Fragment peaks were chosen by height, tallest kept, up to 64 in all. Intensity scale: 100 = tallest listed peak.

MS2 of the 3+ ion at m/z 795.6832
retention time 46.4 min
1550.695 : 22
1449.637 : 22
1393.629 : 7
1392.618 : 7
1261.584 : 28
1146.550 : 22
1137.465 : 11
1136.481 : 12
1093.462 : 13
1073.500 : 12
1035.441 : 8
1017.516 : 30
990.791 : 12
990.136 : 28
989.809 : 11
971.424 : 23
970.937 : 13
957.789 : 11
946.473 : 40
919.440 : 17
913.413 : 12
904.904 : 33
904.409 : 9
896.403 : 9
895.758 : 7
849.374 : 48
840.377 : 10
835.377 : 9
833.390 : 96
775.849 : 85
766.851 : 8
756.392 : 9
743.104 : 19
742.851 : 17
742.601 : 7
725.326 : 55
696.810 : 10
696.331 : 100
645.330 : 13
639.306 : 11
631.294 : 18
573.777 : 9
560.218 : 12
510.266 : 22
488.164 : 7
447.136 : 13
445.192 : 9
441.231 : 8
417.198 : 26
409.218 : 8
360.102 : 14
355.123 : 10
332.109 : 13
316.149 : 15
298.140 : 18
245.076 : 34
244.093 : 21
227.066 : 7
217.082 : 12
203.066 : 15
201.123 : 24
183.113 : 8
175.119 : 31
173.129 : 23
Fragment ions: a2 = 173.129, y1 = 175.119, b2-H2O = 183.113, b2 = 201.123, internal-SD = 203.066, internal-DE-CO = 217.082, internal-DE-H2O = 227.066, internal-DQ = 244.093, internal-DE = 245.076, b3-H2O = 298.140, b3 = 316.149, internal-SDE = 332.109, internal-DED = 360.102, y3 = 409.218, y7++ = 417.198, b4 = 445.192, internal-SDED = 447.136, internal-DEDQ = 488.164, y4 = 510.266, b5 = 560.218, y10++ = 573.777, y11++ = 631.294, y5 = 639.306, y6 = 696.331, y12++ = 696.810, y13++ = 725.326, y14-H2O++ = 766.851, y14++ = 775.849, y7 = 833.390, y15-H2O++ = 840.377, y15++ = 849.374, y16-H2O++ = 904.409, y16-NH3++ = 904.904, y16++ = 913.413, y8 = 946.473, y17++ = 970.937, y9 = 1017.516, y18++ = 1035.441, y20++ = 1136.481, y10 = 1146.550, y11 = 1261.584, y12 = 1392.618, y12 isotope = 1393.629, y13 = 1449.637, y14 = 1550.695
Proposed sequence: LSDEDQFTGMDEALHGETAYR (firm)
PTMs: none | Formula: C100H149N27O39S | Matched intensity: 81% | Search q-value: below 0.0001 | From protein: Ammonium transporter (amtB, Q0RS93) | Protein's organism: Frankia alni | Observed mass: 2384.028 Da | Stretches of unproven order: A19-Y20

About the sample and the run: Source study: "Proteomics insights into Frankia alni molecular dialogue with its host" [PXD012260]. Sampled organism(s): Frankia alni ACN14a. Experimental condition: strain: ACN14a. The enzyme used for digestion was trypsin. Mass spectrometer used: Q Exactive.